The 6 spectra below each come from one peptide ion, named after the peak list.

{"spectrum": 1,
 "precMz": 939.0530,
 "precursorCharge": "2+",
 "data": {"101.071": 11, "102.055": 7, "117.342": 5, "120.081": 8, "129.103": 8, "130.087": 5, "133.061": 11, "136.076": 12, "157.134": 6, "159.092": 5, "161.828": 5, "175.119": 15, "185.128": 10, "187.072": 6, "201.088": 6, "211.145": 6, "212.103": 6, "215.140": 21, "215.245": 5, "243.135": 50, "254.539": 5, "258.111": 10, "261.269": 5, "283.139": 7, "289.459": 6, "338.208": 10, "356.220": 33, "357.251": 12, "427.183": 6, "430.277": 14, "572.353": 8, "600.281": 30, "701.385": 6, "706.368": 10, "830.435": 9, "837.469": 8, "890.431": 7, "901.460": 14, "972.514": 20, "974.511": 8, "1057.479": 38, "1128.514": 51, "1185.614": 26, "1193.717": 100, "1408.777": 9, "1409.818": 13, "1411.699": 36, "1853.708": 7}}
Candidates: {"EILLSQPALLELEAPIK": "good"}
Intensity explained: 36%
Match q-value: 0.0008
Annotation:
- y3, 357.251
- y11, 1193.717
- b2, 243.135
- b3, 356.220
- y1-H2O, 129.103
- y1-NH3, 130.087
- b3-H2O, 338.208
- a1, 102.055
- a2, 215.140
- imm. Q, 101.071

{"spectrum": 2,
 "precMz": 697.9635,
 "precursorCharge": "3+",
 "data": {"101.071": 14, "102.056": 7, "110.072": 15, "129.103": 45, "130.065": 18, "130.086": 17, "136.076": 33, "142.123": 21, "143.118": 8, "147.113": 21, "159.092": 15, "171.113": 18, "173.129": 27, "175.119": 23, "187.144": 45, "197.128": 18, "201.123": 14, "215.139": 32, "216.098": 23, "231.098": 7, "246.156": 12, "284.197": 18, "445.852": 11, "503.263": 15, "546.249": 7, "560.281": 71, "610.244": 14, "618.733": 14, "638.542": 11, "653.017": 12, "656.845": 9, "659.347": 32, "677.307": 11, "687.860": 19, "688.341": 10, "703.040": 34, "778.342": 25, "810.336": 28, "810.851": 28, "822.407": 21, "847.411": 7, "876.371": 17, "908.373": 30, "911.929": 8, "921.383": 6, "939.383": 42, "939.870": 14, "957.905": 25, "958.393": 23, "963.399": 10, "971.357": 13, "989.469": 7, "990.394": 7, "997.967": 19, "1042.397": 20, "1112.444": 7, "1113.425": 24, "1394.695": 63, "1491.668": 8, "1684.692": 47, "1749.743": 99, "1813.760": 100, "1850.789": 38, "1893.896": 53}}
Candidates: {"LTEEAERYDEM[+15.9949]VQC[+57.0215]M[+15.9949]R": "good"}
Intensity explained: 24%
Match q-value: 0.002
Annotation:
- y1, 175.119
- y4, 610.244
- y12^2, 810.336
- y14^2, 939.383
- b2, 215.139
- y4-CH4SO, 546.249
- y14-CH4SO, 1813.760
- b2-H2O, 197.128
- a2, 187.144
- imm. Q, 101.071
- imm. E, 102.056
- imm. Y, 136.076

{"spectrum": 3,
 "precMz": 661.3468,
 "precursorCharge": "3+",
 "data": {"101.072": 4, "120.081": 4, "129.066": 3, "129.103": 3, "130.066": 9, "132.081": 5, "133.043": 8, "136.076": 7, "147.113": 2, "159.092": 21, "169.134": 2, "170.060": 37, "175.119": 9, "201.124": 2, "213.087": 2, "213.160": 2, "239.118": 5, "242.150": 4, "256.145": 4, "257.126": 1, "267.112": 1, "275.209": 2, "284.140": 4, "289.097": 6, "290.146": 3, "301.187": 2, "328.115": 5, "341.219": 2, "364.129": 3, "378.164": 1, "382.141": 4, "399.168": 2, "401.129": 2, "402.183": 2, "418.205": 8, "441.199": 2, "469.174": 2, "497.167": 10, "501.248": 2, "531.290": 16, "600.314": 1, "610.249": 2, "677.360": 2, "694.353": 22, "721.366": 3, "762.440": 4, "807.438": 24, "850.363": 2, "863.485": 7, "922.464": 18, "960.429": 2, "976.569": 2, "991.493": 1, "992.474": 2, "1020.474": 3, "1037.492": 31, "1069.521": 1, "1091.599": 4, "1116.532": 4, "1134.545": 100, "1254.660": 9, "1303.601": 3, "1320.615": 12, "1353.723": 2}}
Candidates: {"GAC[+57.0215]GALVVYDITSAESLKK": "good"}
Intensity explained: 13%
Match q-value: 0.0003
Annotation:
- y1, 147.113
- y2, 275.209
- y7, 762.440
- y8, 863.485
- y9, 976.569
- y10, 1091.599
- y11, 1254.660
- y12, 1353.723
- b2, 129.066
- b3, 289.097
- y1-H2O, 129.103
- a2, 101.072
- imm. C(cam), 133.043
- imm. Y, 136.076

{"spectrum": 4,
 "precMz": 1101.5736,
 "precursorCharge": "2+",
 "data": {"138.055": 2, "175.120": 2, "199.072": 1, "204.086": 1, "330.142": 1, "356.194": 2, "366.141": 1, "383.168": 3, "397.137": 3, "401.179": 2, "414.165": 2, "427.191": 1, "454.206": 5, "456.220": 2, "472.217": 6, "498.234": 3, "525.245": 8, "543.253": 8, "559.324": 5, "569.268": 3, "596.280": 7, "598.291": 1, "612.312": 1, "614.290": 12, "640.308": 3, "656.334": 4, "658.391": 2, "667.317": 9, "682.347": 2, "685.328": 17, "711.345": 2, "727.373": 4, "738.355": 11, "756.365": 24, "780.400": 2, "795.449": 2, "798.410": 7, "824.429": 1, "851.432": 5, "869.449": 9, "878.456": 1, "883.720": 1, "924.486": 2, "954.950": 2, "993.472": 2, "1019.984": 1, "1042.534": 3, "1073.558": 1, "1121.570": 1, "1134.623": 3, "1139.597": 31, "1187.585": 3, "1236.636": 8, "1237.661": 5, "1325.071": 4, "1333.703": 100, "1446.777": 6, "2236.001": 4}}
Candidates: {"SGGGAAAAAAALPPPPPISEEKDK": "good"}
Intensity explained: 73%
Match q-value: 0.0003
Annotation:
- y9, 1042.534
- y10, 1139.597
- y12, 1333.703
- y13, 1446.777
- b5, 330.142
- b6, 401.179
- b7, 472.217
- b8, 543.253
- b9, 614.290
- b10, 685.328
- b11, 756.365
- b12, 869.449
- b6-H2O, 383.168
- b7-H2O, 454.206
- b8-H2O, 525.245
- b9-H2O, 596.280
- b10-H2O, 667.317
- b11-H2O, 738.355
- b12-H2O, 851.432

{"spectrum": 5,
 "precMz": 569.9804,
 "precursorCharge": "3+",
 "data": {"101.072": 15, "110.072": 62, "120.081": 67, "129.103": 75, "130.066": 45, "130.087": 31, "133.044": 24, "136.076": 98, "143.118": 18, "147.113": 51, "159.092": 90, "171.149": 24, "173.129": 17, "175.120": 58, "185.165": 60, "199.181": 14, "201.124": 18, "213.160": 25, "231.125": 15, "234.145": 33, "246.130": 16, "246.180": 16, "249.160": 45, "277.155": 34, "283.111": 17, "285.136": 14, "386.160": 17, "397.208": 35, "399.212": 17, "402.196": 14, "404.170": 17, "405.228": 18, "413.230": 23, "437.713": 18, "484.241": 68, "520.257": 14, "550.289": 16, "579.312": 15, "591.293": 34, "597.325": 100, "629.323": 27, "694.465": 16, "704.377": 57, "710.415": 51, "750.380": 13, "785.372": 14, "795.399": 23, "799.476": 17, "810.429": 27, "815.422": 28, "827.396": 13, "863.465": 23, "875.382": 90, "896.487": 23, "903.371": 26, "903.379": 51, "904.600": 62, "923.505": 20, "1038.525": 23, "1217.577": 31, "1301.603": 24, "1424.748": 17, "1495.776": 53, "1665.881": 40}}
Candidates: {"IVASSIVDKYIGESAR": "good"}
Intensity explained: 18%
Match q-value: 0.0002
Annotation:
- y1, 175.120
- y7, 795.399
- y8, 923.505
- y9, 1038.525
- y13, 1424.748
- y14, 1495.776
- b2, 213.160
- a2, 185.165
- imm. Y, 136.076

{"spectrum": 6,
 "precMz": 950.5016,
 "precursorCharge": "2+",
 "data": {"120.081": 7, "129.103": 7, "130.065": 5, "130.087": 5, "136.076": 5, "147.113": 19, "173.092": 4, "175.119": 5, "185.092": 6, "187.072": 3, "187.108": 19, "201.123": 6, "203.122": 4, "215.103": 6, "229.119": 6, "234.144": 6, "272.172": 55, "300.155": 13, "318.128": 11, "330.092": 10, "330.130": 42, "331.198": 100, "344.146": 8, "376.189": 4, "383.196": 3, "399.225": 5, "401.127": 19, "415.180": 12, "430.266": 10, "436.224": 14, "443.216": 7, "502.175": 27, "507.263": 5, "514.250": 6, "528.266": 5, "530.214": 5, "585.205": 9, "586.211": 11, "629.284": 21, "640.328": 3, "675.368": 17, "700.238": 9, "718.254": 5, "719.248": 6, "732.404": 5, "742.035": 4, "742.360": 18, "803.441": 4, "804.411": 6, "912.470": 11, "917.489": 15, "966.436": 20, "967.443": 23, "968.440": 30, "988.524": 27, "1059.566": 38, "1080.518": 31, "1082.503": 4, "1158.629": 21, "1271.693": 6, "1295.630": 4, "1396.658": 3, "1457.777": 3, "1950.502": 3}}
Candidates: {"DVDIDALVAAIEGTSVPSK": "firm"}
Intensity explained: 55%
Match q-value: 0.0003
Annotation:
- y1, 147.113
- y2, 234.144
- y3, 331.198
- y4, 430.266
- y7, 675.368
- y8, 804.411
- y9, 917.489
- y10, 988.524
- y11, 1059.566
- y12, 1158.629
- y15, 1457.777
- b2, 215.103
- b3, 330.130
- b4, 443.216
- b6, 629.284
- b7, 742.360
- b9, 912.470
- y1-H2O, 129.103
- y1-NH3, 130.087
- a2, 187.108
- int. PS, 185.092
- int. DA, 187.072
- int. DI-CO, 201.123
- int. DI, 229.119
- int. IDA, 300.155
- int. DID, 344.146
- int. DALV, 399.225
- int. DIDA, 415.180

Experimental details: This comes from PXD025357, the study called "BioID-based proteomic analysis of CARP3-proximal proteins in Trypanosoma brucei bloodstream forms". Species sampled: Trypanosoma brucei. The proteins were cleaved with trypsin. The mass spectrometer was Q Exactive. Multiply charged fragments may be listed at their singly charged m/z, since the data were charge-deconvoluted.